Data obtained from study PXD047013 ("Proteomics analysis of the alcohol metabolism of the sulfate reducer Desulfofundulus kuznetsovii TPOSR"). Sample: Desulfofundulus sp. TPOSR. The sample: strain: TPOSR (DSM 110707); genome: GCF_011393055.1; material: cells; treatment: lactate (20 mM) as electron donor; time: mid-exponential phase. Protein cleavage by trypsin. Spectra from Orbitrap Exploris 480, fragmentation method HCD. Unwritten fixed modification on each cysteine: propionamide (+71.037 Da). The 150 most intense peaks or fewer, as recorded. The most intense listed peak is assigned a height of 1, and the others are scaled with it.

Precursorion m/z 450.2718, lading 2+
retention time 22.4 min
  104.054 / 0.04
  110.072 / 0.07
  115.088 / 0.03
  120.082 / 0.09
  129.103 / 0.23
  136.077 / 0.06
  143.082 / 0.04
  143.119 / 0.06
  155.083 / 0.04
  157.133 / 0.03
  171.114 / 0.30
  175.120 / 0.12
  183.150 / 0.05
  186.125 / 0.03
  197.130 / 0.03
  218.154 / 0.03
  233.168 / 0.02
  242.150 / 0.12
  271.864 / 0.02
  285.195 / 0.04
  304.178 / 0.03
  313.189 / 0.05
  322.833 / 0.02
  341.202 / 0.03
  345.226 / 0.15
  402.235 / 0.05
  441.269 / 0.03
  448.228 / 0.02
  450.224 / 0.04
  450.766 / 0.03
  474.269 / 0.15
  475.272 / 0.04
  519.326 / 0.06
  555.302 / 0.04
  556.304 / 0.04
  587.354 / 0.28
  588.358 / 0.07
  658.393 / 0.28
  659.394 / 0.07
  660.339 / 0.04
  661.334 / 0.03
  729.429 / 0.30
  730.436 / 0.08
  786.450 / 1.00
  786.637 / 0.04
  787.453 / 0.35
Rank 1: IGAALEGIR (0.99)
Chemical formula: C39H70N12O12 | Precursor mass error: +6.0 ppm | Backbone bonds with an ion: 7 of 8 | Measured neutral mass: 898.529 Da
Fragment ions:
786.450	y8
787.453	y8 isotope
171.114	b2
729.429	y7
658.393	y6
587.354	y5
345.226	y3
474.269	y4
242.150	b3
175.120	y1
730.436	y7 isotope
588.358	y5 isotope
659.394	y6 isotope
143.119	a2
313.189	b4
475.272	y4 isotope
143.082	internal AA
285.195	a4
115.088	internal AA-CO
441.269	precursor-H2O(2+)